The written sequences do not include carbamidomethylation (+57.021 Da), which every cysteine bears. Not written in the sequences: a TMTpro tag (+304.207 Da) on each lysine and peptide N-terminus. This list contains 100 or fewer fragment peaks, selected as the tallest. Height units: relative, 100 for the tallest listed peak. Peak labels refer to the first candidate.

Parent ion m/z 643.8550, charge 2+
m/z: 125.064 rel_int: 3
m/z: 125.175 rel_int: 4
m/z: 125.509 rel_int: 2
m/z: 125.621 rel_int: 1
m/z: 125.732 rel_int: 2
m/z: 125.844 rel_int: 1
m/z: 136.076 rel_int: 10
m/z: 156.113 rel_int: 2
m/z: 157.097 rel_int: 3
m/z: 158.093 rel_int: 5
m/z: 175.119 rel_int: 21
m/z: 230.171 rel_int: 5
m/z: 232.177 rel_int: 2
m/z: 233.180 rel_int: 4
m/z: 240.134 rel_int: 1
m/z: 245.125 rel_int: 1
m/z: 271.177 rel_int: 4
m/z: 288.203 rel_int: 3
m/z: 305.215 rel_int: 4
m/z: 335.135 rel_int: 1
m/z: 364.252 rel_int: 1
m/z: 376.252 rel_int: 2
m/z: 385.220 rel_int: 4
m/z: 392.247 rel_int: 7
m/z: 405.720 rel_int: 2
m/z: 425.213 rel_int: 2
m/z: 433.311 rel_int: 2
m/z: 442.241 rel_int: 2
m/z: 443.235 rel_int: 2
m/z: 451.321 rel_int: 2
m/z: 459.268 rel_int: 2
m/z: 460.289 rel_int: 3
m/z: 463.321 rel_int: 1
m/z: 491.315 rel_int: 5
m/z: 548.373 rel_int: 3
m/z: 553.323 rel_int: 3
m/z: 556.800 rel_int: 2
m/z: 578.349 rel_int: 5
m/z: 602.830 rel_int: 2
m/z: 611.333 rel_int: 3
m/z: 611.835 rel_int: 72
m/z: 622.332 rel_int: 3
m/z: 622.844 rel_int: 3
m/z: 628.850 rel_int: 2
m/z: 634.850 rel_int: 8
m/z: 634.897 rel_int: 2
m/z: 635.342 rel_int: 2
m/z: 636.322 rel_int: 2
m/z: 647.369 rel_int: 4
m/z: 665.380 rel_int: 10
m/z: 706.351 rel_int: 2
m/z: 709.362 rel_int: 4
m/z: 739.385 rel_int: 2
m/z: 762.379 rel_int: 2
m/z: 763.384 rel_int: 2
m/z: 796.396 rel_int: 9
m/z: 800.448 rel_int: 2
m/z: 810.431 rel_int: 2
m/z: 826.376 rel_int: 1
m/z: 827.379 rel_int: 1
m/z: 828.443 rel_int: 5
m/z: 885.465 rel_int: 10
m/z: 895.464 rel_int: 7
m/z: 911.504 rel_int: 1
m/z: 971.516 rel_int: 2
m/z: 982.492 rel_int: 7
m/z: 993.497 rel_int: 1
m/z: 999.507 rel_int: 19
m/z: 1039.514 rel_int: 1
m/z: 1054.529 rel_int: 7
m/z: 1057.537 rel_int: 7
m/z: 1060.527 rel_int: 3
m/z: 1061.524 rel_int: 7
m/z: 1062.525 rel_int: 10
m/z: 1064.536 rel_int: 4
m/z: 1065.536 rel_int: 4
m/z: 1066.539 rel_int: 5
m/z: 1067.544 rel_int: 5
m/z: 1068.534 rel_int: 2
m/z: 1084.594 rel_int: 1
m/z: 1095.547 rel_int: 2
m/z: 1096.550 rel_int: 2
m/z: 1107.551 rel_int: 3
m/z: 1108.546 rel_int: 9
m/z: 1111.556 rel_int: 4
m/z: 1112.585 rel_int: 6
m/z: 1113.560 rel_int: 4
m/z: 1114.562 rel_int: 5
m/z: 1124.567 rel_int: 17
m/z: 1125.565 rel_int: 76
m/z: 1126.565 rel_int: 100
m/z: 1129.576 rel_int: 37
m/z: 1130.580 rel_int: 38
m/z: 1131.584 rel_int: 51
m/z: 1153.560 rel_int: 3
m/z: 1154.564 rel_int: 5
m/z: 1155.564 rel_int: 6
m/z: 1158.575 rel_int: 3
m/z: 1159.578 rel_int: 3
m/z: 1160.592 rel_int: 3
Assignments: y1 at 175.119; b7 at 999.507; b6 at 885.465; imm(Y) at 136.076; b4 at 665.380; y7 at 796.396; p-18^2+ at 634.850; y8 at 895.464; b1 at 392.247; b8 at 1112.585; b3 at 578.349; b5 at 828.443; b2 at 491.315; y1-17 at 158.093; y2-17 at 271.177; whole tag at 305.215; y6 at 709.362; b4-18 at 647.369; y3-17 at 385.220; y2 at 288.203; y5 at 622.332; a5 at 800.448; y4 at 459.268; a7 at 971.516; p-17^2+ at 635.342; b5-18 at 810.431; y4-17 at 442.241; a8 at 1084.594; int YGN at 335.135; a1 at 364.252; a2 at 463.321
Best match: SVSSYGNIR
Confidence: 99%
Precursor mass error: +0.3 ppm
Bond coverage: 8 of 8
Protein match: Regulatory-associated protein of mTOR (Rptor, Q8K4Q0)
Neutral mass: 1285.695 Da
Order not fixed by the main ion series: none

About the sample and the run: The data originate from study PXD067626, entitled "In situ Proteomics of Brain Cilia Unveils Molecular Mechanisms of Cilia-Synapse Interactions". The origin of the sample is Mus musculus. Proximity biotinylation with an Arl13b-TurboID knock-in mouse was used to map the proteome of primary cilia in brain and compare it with kidney cilia. Streptavidin-enriched biotinylated proteins from TurboID and control tissues were quantified by multiplexed TMTpro proteomics after high-pH fractionation. Experimental condition: extract: streptavidin-enriched biotinylated proteins; fraction: fraction 6. Protein digestion was performed with trypsin. Dissociation method: HCD.